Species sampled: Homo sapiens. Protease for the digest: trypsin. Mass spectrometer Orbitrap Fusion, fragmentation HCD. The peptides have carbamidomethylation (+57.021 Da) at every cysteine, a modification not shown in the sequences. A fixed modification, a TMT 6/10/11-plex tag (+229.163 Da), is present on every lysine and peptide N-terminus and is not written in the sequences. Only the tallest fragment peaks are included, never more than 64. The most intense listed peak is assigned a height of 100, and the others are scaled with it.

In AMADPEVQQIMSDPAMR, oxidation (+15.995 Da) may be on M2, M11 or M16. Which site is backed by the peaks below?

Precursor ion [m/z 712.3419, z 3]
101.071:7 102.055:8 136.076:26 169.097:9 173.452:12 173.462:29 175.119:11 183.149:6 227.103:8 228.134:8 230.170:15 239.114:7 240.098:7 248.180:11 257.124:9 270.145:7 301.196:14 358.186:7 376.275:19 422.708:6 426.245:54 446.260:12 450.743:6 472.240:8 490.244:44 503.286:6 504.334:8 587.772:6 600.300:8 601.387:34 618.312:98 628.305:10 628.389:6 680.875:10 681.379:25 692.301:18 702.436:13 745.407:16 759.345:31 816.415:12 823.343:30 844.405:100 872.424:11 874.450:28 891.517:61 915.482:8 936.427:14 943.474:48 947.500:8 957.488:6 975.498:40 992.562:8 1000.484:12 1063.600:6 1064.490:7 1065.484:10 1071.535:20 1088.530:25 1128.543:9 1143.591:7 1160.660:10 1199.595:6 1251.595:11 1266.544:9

A fit to y(4) at 490.244 and y(6) at 692.301 is obtained with M16 and not with M11. Evidence: y(4) at 490.244, b(4) at 618.312 and b(7) at 943.474. Fits M16. Does not fit M2. The position is M16, as in AMADPEVQQIMSDPAM(+15.99)R.

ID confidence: almost certain
Fragment ions:
- 175.12: y(1)
- 490.24: y(4)
- 692.30: y(6)
- 823.34: y(7)
- 936.43: y(8)
- 1064.49: y(9)
- 503.29: b(3)
- 618.31: b(4)
- 844.41: b(6)
- 943.47: b(7)
- 1071.54: b(8)
- 1199.60: b(9)
- 426.25: y(4)-CH4SO
- 628.31: y(6)-CH4SO
- 759.35: y(7)-CH4SO
- 872.42: y(8)-CH4SO
- 1000.48: y(9)-CH4SO
- 1128.54: y(10)-CH4SO
- 587.77: y(10)-H2O^2+
- 600.30: b(4)-H2O
- 816.42: a(6)
- 915.48: a(7)
- 101.07: immonium Q
- 102.06: immonium E
- 230.17: cleaved tag